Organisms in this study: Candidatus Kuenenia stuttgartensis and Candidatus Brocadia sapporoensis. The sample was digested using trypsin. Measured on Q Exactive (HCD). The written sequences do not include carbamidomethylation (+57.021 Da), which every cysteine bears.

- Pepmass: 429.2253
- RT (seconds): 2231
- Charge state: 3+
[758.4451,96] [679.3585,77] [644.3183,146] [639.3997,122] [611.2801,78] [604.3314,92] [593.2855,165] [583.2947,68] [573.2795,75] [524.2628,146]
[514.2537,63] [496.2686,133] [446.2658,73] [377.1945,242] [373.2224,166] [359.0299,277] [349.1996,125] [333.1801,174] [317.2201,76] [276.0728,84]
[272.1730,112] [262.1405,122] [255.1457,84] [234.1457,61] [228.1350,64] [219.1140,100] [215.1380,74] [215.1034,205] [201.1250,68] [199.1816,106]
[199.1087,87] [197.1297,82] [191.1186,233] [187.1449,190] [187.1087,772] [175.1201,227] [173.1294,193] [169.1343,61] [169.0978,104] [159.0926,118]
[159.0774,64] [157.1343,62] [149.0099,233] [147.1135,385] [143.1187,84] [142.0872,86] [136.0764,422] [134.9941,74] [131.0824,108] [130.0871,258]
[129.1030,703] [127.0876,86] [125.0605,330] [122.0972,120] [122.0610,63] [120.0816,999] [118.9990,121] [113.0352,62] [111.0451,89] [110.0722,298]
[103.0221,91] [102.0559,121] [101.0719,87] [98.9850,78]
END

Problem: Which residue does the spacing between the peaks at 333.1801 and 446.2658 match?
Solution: The residue matching the gap of 113.0857 is leucine or isoleucine (L/I), residue mass 113.0841.

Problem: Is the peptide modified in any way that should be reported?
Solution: No.

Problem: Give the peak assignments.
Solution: 147.1135 (y1), 262.1405 (y2), 333.1801 (y3), 446.2658 (y4), 604.3314 (y6), 377.1945 (b3), 524.2628 (b4), 129.1030 (y1-H2O), 130.0871 (y1-NH3), 593.2855 (b5-H2O), 349.1996 (a3), 496.2686 (a4), 120.0816 (imm(F)), 136.0764 (imm(Y))

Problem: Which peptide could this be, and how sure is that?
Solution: RGYFSAGTIADK
Reliability: 99%